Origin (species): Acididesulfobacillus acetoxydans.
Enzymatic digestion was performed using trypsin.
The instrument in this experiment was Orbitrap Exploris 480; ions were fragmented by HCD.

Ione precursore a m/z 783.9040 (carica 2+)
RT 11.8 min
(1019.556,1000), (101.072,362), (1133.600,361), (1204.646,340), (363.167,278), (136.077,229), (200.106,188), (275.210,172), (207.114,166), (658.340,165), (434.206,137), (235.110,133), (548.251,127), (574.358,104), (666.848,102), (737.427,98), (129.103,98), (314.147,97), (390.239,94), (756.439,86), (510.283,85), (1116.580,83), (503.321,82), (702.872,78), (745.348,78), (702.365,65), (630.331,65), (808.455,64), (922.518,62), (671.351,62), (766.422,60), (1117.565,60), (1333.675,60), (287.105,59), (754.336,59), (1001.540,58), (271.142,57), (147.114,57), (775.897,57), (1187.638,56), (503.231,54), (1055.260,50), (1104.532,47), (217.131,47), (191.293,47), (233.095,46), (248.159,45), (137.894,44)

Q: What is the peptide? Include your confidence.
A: YAQANPNAYAIDKK - 0.99

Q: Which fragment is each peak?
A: Q immonium (101.07); y1-18 (129.10); Y immonium (136.08); y1 (147.11); internal AQ (200.11); a2 (207.11); b2 (235.11); internal AQA (271.14); y2 (275.21); internal QAN (314.15); b3 (363.17); y3 (390.24); b4 (434.21); y4 (503.32); y9(2+) (510.28); b5 (548.25); y5 (574.36); internal PNAYAI (630.33); y12-17(2+) (658.34); y12(2+) (666.85); y13(2+) (702.37); y13(2+)+i (702.87); y6 (737.43); y7 (808.46); y8 (922.52); y9-18 (1001.54); y9 (1019.56); y10-17 (1116.58); y10 (1133.60); y11 (1204.65)

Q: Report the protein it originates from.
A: Dihydroprymidine dehydrogenase domain II, 4Fe-4S cluster (DEACI_4127, A0A8S0WRH5), residues 146 to 159.